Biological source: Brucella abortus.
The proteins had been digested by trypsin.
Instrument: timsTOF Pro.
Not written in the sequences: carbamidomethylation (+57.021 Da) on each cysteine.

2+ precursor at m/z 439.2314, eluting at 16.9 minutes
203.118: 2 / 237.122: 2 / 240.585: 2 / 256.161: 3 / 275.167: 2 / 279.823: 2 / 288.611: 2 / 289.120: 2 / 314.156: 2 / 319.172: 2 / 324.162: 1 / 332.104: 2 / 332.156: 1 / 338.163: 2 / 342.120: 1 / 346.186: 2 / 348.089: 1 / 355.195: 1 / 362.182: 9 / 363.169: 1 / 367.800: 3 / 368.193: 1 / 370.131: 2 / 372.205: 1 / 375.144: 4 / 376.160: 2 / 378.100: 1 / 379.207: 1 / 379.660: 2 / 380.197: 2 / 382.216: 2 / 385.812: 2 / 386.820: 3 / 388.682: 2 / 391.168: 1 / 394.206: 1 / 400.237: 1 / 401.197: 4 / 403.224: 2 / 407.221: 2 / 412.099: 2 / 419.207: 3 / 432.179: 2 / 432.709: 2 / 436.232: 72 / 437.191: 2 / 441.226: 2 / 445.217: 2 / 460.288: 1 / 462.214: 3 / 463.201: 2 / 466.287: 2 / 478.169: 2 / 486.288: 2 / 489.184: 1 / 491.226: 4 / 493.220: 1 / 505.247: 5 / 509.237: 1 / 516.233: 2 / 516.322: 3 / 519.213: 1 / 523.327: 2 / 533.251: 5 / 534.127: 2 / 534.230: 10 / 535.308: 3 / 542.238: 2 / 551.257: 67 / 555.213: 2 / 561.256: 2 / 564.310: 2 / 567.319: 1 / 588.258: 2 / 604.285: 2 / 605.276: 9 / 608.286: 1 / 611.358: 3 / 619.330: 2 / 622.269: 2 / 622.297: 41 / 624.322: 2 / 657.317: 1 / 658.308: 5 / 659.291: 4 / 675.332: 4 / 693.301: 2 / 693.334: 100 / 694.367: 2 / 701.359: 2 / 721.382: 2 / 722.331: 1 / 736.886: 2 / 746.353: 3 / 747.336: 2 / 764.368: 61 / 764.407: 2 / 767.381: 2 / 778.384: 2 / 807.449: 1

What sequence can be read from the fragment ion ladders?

With m/z 439.2314 and charge 2+, the precursor has a neutral mass of 876.448 Da.

Take water plus a proton (19.018) as the start and read the y series from the C-terminus:
y 379.207: +360.189 = an open gap
y 436.232: +57.025 = G
y 551.257: +115.025 = possibly D
y 622.297: +71.040 = A
y 693.334: +71.037 = A
y 764.368: +71.034 = A
MH+ minus the last y ion: 113.09 = L/I

Together the steps give LAAA[gap 115.025]G[gap 360.189], with each open stretch written as its mass. Mass does not tell L from I, so L stands for either.

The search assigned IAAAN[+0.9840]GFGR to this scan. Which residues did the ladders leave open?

The gap of 115.025 is N[+0.9840], calculated 115.027.
The gap of 360.189 is FGR, calculated 360.191.
The peptide's calculated mass is 876.445 Da.

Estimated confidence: almost certain, 99%
Ion assignments: y3 at 379.207, y4 at 436.232, y5 at 551.257, y6 at 622.297, y7 at 693.334, y8 at 764.368, b3 at 256.161, y3-NH3 at 362.182, y4-NH3 at 419.207, y5-NH3 at 534.230, y6-NH3 at 605.276, y8-NH3 at 747.336